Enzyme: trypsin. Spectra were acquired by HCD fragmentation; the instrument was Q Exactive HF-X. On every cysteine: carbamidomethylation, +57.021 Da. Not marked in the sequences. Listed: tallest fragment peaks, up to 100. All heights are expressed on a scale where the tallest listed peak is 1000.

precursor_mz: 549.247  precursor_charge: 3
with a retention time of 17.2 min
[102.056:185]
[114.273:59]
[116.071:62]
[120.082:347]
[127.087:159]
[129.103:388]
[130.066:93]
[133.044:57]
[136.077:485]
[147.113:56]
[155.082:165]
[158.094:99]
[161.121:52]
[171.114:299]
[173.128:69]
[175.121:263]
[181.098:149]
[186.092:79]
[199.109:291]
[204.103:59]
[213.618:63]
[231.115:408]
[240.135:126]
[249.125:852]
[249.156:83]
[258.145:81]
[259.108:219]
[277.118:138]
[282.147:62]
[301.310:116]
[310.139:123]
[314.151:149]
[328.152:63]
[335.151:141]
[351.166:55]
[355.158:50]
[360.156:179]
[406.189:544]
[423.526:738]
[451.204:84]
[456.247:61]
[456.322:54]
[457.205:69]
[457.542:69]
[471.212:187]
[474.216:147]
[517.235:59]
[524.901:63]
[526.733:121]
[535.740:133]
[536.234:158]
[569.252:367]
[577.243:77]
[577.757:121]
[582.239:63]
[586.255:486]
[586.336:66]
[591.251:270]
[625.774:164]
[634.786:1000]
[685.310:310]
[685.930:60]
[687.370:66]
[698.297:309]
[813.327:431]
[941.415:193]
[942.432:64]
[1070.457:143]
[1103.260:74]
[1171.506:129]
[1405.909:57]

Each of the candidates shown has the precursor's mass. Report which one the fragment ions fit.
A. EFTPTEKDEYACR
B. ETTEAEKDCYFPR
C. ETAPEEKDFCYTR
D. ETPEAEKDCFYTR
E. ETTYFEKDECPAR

Choice A, EFTPTEKDEYACR. A count of matched b and y ions gives 15 for A, 1 for B, 1 for C, 2 for D and 1 for E.

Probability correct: 0.99
Fragment annotation: 102.056 a1+ | 120.082 imm F | 133.044 imm C(cam) | 136.077 imm Y | 158.094 y1-NH3+ | 171.114 int(TP-CO) | 175.121 y1+ | 181.098 int(TP-H2O) | 199.109 int(TP) | 240.135 int(EK-H2O) | 249.125 a2+ | 258.145 int(EK) | 259.108 b2-H2O+ | 277.118 b2+ | 310.139 int(PTE-H2O) | 328.152 int(PTE) | 335.151 y2+ | 360.156 b3-H2O+ | 406.189 y3+ | 423.526 y10+++ | 456.247 int(PTEK) | 457.205 b4-H2O+ | 471.212 y7++ | 526.733 y8-H2O++ | 535.740 y8++ | 536.234 int(KDEY) | 569.252 y4+ | 577.243 y9-H2O++ | 586.255 y9++ | 625.774 y10-H2O++ | 634.786 y10++ | 685.310 y11++ | 698.297 y5+ | 813.327 y6+ | 941.415 y7+ | 1070.457 y8+ | 1171.506 y9+